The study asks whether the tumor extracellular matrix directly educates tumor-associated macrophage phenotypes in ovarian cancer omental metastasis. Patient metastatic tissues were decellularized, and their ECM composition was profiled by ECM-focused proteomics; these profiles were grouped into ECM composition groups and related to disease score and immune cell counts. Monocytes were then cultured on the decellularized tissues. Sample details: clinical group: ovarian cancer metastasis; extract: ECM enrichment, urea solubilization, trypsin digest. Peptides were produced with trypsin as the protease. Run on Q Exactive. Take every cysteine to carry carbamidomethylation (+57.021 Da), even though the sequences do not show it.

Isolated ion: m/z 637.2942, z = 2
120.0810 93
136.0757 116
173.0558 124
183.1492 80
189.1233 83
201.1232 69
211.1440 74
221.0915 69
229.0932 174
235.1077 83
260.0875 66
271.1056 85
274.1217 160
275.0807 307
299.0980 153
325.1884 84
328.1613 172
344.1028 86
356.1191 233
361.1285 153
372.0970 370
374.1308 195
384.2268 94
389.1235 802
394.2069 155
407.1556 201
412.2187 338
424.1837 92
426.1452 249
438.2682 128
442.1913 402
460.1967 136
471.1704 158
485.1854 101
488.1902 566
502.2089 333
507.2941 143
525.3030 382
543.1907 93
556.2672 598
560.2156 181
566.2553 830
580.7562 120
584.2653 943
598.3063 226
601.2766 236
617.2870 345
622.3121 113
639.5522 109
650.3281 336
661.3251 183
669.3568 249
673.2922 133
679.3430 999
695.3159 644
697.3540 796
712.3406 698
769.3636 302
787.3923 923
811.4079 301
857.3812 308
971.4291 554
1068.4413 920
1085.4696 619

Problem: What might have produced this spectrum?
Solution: GDSGGPLLCNNVA
Conf.: 0.99

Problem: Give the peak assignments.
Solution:
y2 +VA	189.1233
b2 +GD	173.0558
b3 +S	260.0875
b5 +GG	374.1308
b7 +PL	584.2653
b8 +L	697.3540
b9 +C	857.3812
b10 +N	971.4291
b11 +N	1085.4696
y5-NH3	560.2156
y6-NH3	673.2922
b4-H2O	299.0980
b5-H2O	356.1191
b7-H2O	566.2553
b8-H2O	679.3430
b11-NH3	1068.4413
a8	669.3568
internal GGPL	325.1884
internal NNV	328.1613
internal CNN	389.1235
internal CNNV	488.1902
internal LCNN	502.2089
internal PLLCN	598.3063
internal PLLCNN	712.3406

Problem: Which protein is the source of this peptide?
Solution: Cathepsin G (CTSG, P08311), residues 199 to 211.

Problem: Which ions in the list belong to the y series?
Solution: y2.

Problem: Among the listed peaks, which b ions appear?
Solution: b2, b3, b5, b7, b8, b9, b10 and b11.